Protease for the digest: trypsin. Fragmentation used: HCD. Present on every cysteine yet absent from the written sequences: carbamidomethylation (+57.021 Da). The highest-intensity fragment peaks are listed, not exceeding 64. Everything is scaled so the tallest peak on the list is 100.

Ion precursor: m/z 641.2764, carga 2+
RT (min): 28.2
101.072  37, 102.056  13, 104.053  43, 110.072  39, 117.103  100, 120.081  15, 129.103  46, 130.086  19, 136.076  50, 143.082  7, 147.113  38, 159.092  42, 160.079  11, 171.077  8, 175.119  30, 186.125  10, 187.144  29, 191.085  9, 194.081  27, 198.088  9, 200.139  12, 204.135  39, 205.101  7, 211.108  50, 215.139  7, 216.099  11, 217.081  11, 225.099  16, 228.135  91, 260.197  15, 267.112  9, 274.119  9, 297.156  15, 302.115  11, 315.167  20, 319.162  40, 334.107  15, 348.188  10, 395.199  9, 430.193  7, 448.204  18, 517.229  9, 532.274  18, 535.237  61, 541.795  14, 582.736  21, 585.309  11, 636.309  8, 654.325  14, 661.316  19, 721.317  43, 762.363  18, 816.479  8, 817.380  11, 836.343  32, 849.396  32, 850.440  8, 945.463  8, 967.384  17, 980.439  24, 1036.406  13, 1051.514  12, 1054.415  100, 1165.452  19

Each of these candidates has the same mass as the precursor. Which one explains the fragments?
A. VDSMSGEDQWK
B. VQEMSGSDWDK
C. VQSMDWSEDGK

VQSMDWSEDGK, listed as C. b and y ions matched in the spectrum: 1 for A, 3 for B and 11 for C.

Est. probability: 0.99
Fragment matches: Q immonium = 101.072; E immonium = 102.056; M immonium = 104.053; y1-H2O = 129.103; y1-NH3 = 130.086; y1 = 147.113; W immonium = 159.092; y2-H2O = 186.125; internal QS-H2O = 198.088; a2 = 200.139; y2 = 204.135; b2-NH3 = 211.108; internal QS = 216.099; internal SE = 217.081; b2 = 228.135; internal WS = 274.119; b3-H2O = 297.156; internal DW = 302.115; b3 = 315.167; y3 = 319.162; internal SMD = 334.107; y4-H2O = 430.193; y4 = 448.204; y5-H2O = 517.229; y5 = 535.237; y10-H2O²⁺ = 582.736; y6 = 721.317; y7 = 836.343; y8 = 967.384; y9-H2O = 1036.406; y9 = 1054.415; y10-NH3 = 1165.452